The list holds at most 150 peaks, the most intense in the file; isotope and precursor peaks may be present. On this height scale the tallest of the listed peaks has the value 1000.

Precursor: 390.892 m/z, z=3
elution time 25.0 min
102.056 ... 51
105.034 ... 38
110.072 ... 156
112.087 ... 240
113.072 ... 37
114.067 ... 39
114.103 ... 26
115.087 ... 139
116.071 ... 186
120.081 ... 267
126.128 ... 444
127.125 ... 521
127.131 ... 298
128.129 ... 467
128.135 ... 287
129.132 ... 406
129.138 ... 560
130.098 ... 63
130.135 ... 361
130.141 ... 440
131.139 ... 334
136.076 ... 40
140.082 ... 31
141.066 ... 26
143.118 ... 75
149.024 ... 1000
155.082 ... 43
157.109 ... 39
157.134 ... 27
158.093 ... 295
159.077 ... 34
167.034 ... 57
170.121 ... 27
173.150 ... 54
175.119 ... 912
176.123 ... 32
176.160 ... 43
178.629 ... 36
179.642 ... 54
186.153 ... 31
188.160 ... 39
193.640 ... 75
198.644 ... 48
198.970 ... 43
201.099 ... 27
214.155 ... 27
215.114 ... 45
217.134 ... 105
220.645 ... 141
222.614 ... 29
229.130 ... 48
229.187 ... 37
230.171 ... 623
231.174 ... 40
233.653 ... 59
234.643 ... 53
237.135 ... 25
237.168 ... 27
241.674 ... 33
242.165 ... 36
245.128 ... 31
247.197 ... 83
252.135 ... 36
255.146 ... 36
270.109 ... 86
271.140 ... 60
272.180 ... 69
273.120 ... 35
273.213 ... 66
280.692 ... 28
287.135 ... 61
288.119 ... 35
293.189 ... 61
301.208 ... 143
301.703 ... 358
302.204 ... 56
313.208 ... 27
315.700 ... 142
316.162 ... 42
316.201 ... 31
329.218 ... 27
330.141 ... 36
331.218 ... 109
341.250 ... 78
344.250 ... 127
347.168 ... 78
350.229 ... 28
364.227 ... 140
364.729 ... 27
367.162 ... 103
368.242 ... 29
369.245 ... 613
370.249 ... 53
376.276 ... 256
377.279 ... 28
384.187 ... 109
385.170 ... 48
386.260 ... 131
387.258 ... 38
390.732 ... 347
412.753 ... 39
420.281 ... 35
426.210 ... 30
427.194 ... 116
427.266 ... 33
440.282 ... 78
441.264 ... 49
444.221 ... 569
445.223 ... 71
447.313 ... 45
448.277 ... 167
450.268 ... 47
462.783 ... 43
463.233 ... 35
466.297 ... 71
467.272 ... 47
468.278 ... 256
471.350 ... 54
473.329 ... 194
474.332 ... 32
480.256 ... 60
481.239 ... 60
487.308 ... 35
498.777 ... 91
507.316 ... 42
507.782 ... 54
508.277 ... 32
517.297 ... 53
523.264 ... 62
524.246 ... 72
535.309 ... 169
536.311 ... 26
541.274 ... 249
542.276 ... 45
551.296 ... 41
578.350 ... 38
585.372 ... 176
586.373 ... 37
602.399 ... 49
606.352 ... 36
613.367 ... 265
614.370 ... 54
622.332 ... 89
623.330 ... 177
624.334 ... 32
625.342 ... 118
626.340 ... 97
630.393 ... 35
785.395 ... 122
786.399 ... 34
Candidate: [TMT6plex]-RPFPPGDR
Probability: 99%
Chemical formula: C50[13C]4H84N15[15N]O13; Monoisotopic mass: 1169.6508 Da; Share of listed intensity explained: 53%; Bond coverage: 7 of 7; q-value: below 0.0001; From protein: Actin-binding LIM protein 1 (Ablim1, Q8K4G5); Residues: 189-196; Protein's organism: Mus musculus; Neutral mass: 1169.654 Da; Stretches of unproven order: none
Peak annotations: 112.09: imm R-17, 120.08: imm F, 126.13: reporter, 127.13: reporter, 127.13: reporter, 128.13: reporter, 128.14: reporter, 129.13: reporter, 129.14: reporter, 130.14: reporter, 130.14: reporter, 131.14: reporter, 157.11: y1-18, 158.09: y1-17, 175.12: y1, 176.12: y1 13C, 193.64: b1^2+, 222.61: y4^2+, 230.17: cleaved tag, 231.17: cleaved tag 13C, 233.65: b2-17^2+, 242.17: b2^2+, 252.14: int. PPG, 270.11: int. PGD, 271.14: y5^2+, 273.12: y2-17, 315.70: b3^2+, 316.20: b3^2+ 13C, 330.14: y3-17, 347.17: y3, 364.23: b4^2+, 364.73: b4^2+ 13C, 367.16: int. PPGD, 412.75: b5^2+, 426.21: y4-18, 427.19: y4-17, 441.26: b6^2+, 444.22: y4, 445.22: y4 13C, 466.30: b2-17, 498.78: b7^2+, 523.26: y5-18, 524.25: y5-17, 541.27: y5, 542.28: y5 13C, 602.40: a3, 613.37: b3-17, 614.37: b3-17 13C, 630.39: b3, 785.40: y7, 786.40: y7 13C

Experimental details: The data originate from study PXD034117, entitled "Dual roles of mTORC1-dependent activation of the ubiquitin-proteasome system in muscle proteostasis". The specimen is from Mus musculus. Sample details: material: skeletal muscle. Digested with trypsin. The data come from Q Exactive HF.